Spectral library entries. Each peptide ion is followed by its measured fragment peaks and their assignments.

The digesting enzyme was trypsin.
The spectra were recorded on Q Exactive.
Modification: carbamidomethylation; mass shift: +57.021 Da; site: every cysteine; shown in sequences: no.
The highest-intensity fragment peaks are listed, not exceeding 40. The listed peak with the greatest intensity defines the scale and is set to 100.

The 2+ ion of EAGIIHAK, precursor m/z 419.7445
60.056 8
72.082 19
84.045 7 imm(E-H2O)
84.081 12 imm(K-NH3)
85.102 16
102.055 10 a1
110.072 54 imm(H)
129.102 16 y1-H2O
136.076 21
139.124 24
141.165 28
143.118 21
147.113 10 y1
149.024 38
155.082 18
158.093 7
171.187 54
173.093 12 a2
175.119 22
183.077 12 b2-H2O
199.321 9
209.104 10
218.150 11 y2
251.150 17
322.188 9 int(IHA)
325.188 15
355.209 27 y3
387.199 8
462.232 12
468.294 30 y4
492.294 6
500.284 10
561.301 8
635.352 8
638.400 19 y6
663.348 9
667.277 24
681.358 8
820.428 24
837.458 100
ID confidence: secure, 99%

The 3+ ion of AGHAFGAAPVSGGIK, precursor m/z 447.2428
110.069 73
120.081 25 imm(F)
129.103 32 y1-H2O
130.086 20 y1-NH3
136.076 30
147.113 38 y1
149.023 12
149.045 6
167.056 28
167.093 5
169.134 37 int(PV-CO)
175.119 11
186.124 16
187.108 11 int(VS)
197.129 10 int(PV)
202.083 6 int(SGG)
223.063 12
225.043 21
241.119 5
266.125 29 b3
287.172 8
288.201 5
292.141 14
309.166 7 a4
315.165 7 int(SGGI)
317.219 5 y3
337.163 19 b4
359.030 41
361.027 100
374.239 14 y4
456.238 6
461.272 69 y5
541.249 17 b6
560.342 32 y6
584.294 13 a7
612.289 37 b7
657.392 78 y7
683.328 8 b8
719.051 65
880.464 6
ID confidence: secure, 99%

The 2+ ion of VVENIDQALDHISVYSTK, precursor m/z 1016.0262
147.112 7 y1
171.149 30 a2
199.144 33 b2
226.083 10 int(EN-H2O)
244.093 13 int(EN)
248.161 13 y2
328.187 12 b3
335.193 28 y3
343.161 13 int(VEN)
357.177 7 int(ENI)
387.938 7
442.231 25 b4
498.256 35 y4
527.321 7 a5
555.315 9 b5
597.325 12 y5
672.847 9 y12-NH3++
680.302 12
684.357 52 y6
793.383 15
797.443 19 y7
852.425 8
869.439 8 b8
934.499 43 y8
961.476 11
1049.527 45 y9
1162.613 37 y10
1233.656 29 y11
1234.633 22
1344.691 18 y12-NH3
1361.711 16 y12
1362.698 6
1416.694 14
1434.722 10 b13
1476.741 100 y13
1515.771 12 b14-H2O
1551.747 24
1589.808 18 y14
1703.861 6 y15
2031.039 45 precursor
ID confidence: secure, 99%

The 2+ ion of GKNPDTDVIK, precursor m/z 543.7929
110.070 3
129.102 100 y1-H2O
130.086 12 y1-NH3
136.075 2
139.086 3
147.113 19 y1
167.128 2
168.112 3 b2-H2O
169.096 5 b2-NH3
185.139 5
186.123 37 b2
208.108 10
213.086 3 int(PD)
226.117 3
242.113 3
254.114 2
260.196 5 y2
265.129 2
271.139 7
282.155 3 b3-H2O
283.140 8 b3-NH3
300.166 12 b3
314.133 3 int(PDT)
316.146 3
411.150 6
429.160 20 int(PDTD)
442.967 6
474.292 3 y4
500.233 9
510.218 2
526.172 3
528.229 14 int(PDTDV)
575.338 10 y5
614.291 3
642.268 2
671.299 2
690.366 2 y6
755.350 2
787.417 34 y7
901.453 9 y8
ID confidence: secure, 99%